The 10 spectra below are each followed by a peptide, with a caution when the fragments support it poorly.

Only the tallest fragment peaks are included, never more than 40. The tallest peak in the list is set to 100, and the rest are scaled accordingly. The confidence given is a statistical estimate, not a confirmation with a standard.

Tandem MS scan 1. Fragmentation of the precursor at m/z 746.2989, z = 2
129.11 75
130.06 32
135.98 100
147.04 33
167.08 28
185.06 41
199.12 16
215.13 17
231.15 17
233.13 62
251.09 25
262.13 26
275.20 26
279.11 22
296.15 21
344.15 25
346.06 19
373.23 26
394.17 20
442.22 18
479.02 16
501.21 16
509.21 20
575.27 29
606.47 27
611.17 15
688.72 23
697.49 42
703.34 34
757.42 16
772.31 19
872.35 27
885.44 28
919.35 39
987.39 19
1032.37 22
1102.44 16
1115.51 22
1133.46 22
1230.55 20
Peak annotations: nothing assigned
Sequence: none found

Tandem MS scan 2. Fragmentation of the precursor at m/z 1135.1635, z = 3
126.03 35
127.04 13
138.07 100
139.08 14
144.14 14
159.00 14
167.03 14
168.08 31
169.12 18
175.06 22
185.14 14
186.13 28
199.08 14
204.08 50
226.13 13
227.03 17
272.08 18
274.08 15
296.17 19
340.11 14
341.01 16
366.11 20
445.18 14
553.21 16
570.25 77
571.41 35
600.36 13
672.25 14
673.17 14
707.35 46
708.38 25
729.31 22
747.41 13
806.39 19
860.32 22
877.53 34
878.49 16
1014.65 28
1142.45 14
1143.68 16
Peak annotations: nothing assigned
Sequence: unknown

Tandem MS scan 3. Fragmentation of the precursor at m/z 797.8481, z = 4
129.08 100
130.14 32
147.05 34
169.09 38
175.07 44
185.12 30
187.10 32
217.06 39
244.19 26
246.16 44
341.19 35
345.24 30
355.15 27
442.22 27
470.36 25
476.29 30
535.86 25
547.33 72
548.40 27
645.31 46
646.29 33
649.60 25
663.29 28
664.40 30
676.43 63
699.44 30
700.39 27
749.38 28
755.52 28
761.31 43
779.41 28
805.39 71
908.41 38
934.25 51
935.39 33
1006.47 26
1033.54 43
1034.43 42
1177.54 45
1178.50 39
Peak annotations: nothing assigned
Sequence: unassigned

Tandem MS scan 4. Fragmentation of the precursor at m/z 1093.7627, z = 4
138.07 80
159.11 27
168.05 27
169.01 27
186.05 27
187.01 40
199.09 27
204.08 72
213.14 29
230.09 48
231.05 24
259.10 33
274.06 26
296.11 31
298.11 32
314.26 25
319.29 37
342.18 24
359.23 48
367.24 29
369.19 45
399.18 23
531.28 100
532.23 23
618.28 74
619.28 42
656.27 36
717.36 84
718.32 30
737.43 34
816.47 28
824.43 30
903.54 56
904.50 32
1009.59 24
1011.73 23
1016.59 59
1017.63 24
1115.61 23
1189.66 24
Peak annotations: nothing assigned
Sequence: no peptide assigned

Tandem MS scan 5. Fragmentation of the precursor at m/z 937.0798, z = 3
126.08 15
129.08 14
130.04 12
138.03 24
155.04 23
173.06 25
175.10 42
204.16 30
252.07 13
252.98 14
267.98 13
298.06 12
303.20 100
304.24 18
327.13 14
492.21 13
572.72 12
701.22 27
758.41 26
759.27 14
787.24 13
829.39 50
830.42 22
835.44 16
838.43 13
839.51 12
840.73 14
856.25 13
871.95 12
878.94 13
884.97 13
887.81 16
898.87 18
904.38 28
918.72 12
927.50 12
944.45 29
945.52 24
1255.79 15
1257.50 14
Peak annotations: nothing assigned
Sequence: unassigned

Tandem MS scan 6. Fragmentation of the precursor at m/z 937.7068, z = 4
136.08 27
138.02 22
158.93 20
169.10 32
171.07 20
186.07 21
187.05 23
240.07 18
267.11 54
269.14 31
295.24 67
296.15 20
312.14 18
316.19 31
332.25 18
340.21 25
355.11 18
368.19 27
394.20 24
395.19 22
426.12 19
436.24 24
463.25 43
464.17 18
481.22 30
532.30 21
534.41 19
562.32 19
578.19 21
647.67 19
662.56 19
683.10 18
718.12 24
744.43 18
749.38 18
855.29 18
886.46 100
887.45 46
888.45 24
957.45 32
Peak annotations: nothing assigned
Sequence: unidentified

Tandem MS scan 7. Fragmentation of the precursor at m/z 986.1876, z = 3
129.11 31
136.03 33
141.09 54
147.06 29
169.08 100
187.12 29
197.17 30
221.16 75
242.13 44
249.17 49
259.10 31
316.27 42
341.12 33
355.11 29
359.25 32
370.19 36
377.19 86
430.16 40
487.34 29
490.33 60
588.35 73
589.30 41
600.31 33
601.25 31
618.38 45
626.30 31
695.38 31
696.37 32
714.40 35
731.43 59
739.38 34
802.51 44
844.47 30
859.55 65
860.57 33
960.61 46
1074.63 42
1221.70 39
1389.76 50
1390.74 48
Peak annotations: 147.06 is y1 +K | 359.25 is y3 +VI | 487.34 is y4 +Q | 588.35 is y5 +T | 802.51 is y7 +TI | 859.55 is y8 +G | 960.61 is y9 +T | 1074.63 is y10 +N | 1221.70 is y11 +F | 1389.76 is y13 +PA | 695.38 is y13++ | 249.17 is b2 +TF | 377.19 is b3 +Q | 490.33 is b4 +L | 618.38 is b5 +Q | 731.43 is b6 +L | 844.47 is b7 +L | 129.11 is y1-H2O | 242.13 is y2-H2O | 600.31 is b5-H2O | 714.40 is b6-NH3 | 221.16 is a2 | 860.57 is y8 iso1 | 1390.74 is y13 iso1
Sequence: TFQLQLLS[Phospho]PSSSVVPAFNTGTITQVIK, about even; alternatively TFQLQLLSPS[Phospho]SSVVPAFNTGTITQVIK, less likely; alternatively TFQLQLLSPSSS[Phospho]VVPAFNTGTITQVIK, less likely; alternatively TFQLQLLSPSS[Phospho]SVVPAFNTGTITQVIK, less likely

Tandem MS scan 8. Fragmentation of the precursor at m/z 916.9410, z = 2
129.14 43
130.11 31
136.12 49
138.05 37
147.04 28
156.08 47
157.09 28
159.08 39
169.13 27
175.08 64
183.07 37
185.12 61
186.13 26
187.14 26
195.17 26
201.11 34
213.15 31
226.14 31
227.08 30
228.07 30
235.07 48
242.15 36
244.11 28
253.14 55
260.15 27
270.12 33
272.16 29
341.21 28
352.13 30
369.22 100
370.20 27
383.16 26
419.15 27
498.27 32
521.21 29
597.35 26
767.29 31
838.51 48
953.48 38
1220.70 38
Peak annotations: 175.08 is y1 +R | 272.16 is y2 +P | 369.22 is y3 +P | 498.27 is y4 +E | 597.35 is y5 +V | 838.51 is y8 +AGL | 953.48 is y9 +D | 1220.70 is y12 +PGL | 201.11 is b2 +LS | 767.29 is b8 | 183.07 is b2-H2O | 270.12 is b3-H2O | 341.21 is b4-H2O | 260.15 is a3 | 370.20 is y3 iso1
Sequence: LSSASS[Phospho]PGLDAGLVEPPR, about even; alternatively LSS[Phospho]ASSPGLDAGLVEPPR, less likely; alternatively LSSAS[Phospho]SPGLDAGLVEPPR, less likely; alternatively LS[Phospho]SASSPGLDAGLVEPPR, less likely

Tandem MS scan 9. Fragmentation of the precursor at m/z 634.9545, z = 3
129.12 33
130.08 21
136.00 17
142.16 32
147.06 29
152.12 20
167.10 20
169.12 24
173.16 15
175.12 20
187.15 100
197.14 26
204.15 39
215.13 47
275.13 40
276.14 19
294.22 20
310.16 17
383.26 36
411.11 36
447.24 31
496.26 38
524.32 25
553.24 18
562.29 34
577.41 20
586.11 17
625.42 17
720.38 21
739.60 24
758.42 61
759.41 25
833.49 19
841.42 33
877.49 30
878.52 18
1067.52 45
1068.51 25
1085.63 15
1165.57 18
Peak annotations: 147.06 is y1 +K | 204.15 is y2 +G | 275.13 is y3 +A | 447.24 is y5 +GD | 562.29 is y6 +D | 758.42 is y8 +PV | 1165.57 is y11 +PET[Phospho] | 215.13 is b2 +LT | 129.12 is y1-H2O | 1067.52 is y11-H3PO4 | 739.60 is y15-H3PO4++ | 197.14 is b2-H2O | 310.16 is b3-H2O | 524.32 is b10-H3PO4++ | 187.15 is a2 | 841.42 is b16-H2O++ or y9-H3PO4 | 759.41 is y8 iso1
Sequence: LTLSEGHPET[Phospho]PVDGDAGK, highly likely; alternatively LTLS[Phospho]EGHPETPVDGDAGK, less likely
Intensity explained: 55%

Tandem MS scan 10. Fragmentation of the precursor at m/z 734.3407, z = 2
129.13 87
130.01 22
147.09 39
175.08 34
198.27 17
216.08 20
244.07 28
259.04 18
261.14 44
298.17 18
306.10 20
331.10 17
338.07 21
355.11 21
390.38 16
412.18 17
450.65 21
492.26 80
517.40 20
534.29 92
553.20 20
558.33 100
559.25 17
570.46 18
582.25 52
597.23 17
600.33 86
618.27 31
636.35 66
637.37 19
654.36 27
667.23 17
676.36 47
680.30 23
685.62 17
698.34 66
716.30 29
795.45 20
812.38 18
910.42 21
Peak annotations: 147.09 is y1 +K | 261.14 is y2 +N | 390.38 is y3 +E | 558.33 is y5 +PA | 216.08 is b2 +KS | 910.42 is b8 | 129.13 is y1-H2O | 244.07 is y2-NH3 | 198.27 is b2-H2O | 570.46 is b6-H3PO4 | 812.38 is b8-H3PO4 | 355.11 is a3 | 685.62 is parent-H3PO4++ | 559.25 is y5 iso1
Sequence: KSS[Phospho]VEGLEPAENK, highly likely; alternatively KS[Phospho]SVEGLEPAENK, less likely
Intensity explained: 34%

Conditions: The sample was prepared from Mus musculus. Spectrometer: Orbitrap Fusion Lumos. Low-resolution MS/MS; allow 0.5 m/z on fragment masses.